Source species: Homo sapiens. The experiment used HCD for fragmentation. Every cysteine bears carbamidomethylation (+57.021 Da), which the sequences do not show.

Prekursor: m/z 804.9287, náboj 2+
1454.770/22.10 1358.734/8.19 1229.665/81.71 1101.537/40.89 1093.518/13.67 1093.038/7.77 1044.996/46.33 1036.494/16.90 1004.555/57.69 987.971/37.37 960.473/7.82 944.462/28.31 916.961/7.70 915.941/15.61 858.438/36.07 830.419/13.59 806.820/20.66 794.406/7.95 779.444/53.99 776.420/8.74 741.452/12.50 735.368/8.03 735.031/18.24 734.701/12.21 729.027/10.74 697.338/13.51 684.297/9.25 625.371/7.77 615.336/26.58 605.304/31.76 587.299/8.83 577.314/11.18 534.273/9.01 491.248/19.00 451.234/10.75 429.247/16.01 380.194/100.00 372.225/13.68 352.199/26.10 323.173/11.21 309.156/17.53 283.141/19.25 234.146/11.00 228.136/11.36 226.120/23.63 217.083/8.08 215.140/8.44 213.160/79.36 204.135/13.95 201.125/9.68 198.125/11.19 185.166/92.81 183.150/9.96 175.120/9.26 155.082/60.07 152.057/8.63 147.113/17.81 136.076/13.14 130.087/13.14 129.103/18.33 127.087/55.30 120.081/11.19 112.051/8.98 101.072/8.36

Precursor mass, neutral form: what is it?
1607.843 Da, from (m/z − 1.00728) × 2.

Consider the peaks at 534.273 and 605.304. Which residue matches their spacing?
gap=71.031; residue=alanine (A); residue mass=71.037

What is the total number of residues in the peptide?
20 residues in total.

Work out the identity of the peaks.
y1 +K: 147.11
y2 +G: 204.14
y4 +PA: 372.23
y5 +G: 429.25
y7 +PV: 625.37
y9 +PG: 779.44
y12 +PGA: 1004.56
y15 +PGA: 1229.67
y15++: 615.34
y18 +PGA: 1454.77
y19++ +P: 776.42
b2 +GP: 155.08
b4 +PG: 309.16
b5 +A: 380.19
b7 +PG: 534.27
b8 +A: 605.30
b11 +PGA: 830.42
y1-H2O: 129.10
y1-NH3: 130.09
b8-H2O: 587.30
a2: 127.09
a5: 352.20
a8: 577.31
internal PGA: 226.12
internal GAPG: 283.14
internal PPGA: 323.17
internal PGAPGA: 451.23

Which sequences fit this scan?
GPPGAPGAPGAPGPVGPAGK, almost certain

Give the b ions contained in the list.
b2, b4, b5, b7, b8 and b11.

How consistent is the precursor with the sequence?
m/z (calc) = 804.9283; error = +0.5 ppm.

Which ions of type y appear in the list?
y1, y2, y4, y5, y7, y9, y12, y15, y18 and y19.